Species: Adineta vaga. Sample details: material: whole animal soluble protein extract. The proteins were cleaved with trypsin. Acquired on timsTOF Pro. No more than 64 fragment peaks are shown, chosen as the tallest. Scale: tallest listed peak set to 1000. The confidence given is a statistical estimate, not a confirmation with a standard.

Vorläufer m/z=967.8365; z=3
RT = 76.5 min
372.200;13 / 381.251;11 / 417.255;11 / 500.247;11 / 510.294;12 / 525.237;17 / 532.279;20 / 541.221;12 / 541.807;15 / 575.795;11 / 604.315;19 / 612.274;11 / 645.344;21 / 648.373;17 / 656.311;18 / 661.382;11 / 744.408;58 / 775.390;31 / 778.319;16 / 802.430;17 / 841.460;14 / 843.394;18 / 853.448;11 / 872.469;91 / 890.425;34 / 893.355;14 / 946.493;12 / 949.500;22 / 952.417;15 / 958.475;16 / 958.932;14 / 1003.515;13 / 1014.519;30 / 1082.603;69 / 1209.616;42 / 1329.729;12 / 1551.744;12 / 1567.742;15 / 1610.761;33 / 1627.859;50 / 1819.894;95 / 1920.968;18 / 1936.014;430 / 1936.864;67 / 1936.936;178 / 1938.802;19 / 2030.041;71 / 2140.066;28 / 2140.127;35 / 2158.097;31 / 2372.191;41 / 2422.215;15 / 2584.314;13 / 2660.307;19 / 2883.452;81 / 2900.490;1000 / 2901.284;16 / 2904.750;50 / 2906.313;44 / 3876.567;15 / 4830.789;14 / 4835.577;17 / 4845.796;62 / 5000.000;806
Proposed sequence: KLMSANVQPIPIGLEC[+57.0215]FIDDKDVNGK, 90%
Formula: C127H209N33O40S2
Backbone bonds with an ion: 11 of 25
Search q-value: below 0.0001
Source protein: Uncharacterized protein (EDS130_LOCUS3337, A0A813QQ19)
Neutral mass: 2900.488 Da
Residues whose order the peaks leave open: K1-L2, M3-N6, P9-I10, P11-C16, D20-K21, D22-V23, N24-K26
Fragment ions:
372.200;13 = unknown / 381.251;11 = unknown / 417.255;11 = unknown / 500.247;11 = unknown / 510.294;12 = unknown / 525.237;17 = unknown / 532.279;20 = y(5) / 541.221;12 = unknown / 541.807;15 = b(10)^2 / 575.795;11 = y(10)^2 / 604.315;19 = unknown / 612.274;11 = unknown / 645.344;21 = b(6) / 648.373;17 = unknown / 656.311;18 = unknown / 661.382;11 = unknown / 744.408;58 = b(7) / 775.390;31 = y(7) / 778.319;16 = unknown / 802.430;17 = unknown / 841.460;14 = unknown / 843.394;18 = unknown / 853.448;11 = unknown / 872.469;91 = b(8) / 890.425;34 = y(8) / 893.355;14 = unknown / 946.493;12 = unknown / 949.500;22 = unknown / 952.417;15 = unknown / 958.475;16 = y(17)-NH3^2 / 958.932;14 = unknown / 1003.515;13 = y(9) / 1014.519;30 = unknown / 1082.603;69 = b(10) / 1209.616;42 = unknown / 1329.729;12 = unknown / 1551.744;12 = unknown / 1567.742;15 = unknown / 1610.761;33 = unknown / 1627.859;50 = unknown / 1819.894;95 = y(16) / 1920.968;18 = unknown / 1936.014;430 = unknown / 1936.864;67 = unknown / 1936.936;178 = unknown / 1938.802;19 = unknown / 2030.041;71 = y(18) / 2140.066;28 = y(19)-H2O / 2140.127;35 = unknown / 2158.097;31 = y(19) / 2372.191;41 = unknown / 2422.215;15 = unknown / 2584.314;13 = b(23) / 2660.307;19 = y(24) / 2883.452;81 = unknown / 2900.490;1000 = unknown / 2901.284;16 = unknown / 2904.750;50 = unknown / 2906.313;44 = unknown / 3876.567;15 = unknown / 4830.789;14 = unknown / 4835.577;17 = unknown / 4845.796;62 = unknown / 5000.000;806 = unknown